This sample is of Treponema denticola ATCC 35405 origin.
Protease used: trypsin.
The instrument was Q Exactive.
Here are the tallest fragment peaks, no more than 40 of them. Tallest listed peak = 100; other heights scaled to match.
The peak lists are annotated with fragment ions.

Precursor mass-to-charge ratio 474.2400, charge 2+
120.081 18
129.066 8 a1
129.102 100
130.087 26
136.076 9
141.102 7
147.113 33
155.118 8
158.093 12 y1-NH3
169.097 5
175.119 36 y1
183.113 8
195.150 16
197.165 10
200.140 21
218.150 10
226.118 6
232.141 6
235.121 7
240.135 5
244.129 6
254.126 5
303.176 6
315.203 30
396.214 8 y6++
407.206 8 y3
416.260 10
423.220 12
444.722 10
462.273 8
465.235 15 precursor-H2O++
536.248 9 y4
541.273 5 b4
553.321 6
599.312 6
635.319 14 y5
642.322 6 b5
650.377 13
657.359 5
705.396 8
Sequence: (+42.01)-NRVETMR, probability 85%
Formula: C37H66N14O13S; Monoisotopic mass: 946.4654 Da; Explained intensity: 22%; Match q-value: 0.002; Protein match: methylaspartate ammonia-lyase (TDE_2235, Q73KI3); Organism: Treponema denticola; Neutral mass: 946.465 Da; Order taken from the database: none